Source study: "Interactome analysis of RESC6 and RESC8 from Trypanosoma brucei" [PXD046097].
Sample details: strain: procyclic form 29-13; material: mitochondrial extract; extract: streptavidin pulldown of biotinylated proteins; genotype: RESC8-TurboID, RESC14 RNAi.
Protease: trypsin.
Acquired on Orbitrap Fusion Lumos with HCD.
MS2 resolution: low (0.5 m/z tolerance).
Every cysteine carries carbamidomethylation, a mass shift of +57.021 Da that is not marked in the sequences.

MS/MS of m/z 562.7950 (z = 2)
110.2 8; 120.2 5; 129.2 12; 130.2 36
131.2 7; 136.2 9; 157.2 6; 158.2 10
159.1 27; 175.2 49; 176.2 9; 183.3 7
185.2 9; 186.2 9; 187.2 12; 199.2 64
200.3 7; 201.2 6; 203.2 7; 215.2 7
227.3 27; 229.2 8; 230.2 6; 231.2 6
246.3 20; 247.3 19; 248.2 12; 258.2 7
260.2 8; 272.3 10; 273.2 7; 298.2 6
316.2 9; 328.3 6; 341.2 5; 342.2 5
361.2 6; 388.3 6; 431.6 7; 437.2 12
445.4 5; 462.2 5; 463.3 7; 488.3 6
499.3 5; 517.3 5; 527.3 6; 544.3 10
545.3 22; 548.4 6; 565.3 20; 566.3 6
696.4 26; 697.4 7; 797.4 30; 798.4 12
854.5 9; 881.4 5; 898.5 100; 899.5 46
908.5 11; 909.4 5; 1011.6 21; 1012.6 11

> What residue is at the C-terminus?
Arginine (R).

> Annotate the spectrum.
120.2 [imm(F)], 157.2 [y1-H2O], 158.2 [y1-NH3], 175.2 [y1], 199.2 [a2], 227.3 [b2], 272.3 [y2-H2O], 328.3 [b3], 437.2 [y3], 548.4 [y4-NH3], 565.3 [y4], 566.3 [y4 isotope], 696.4 [y5], 697.4 [y5 isotope], 797.4 [y6], 798.4 [y6 isotope], 881.4 [y7-NH3], 898.5 [y7], 899.5 [y7 isotope], 1011.6 [y8], 1012.6 [y8 isotope]

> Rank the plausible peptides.
ILTTMQFDR
Match probability: 0.99

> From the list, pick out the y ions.
y1, y3, y4, y5, y6, y7 and y8.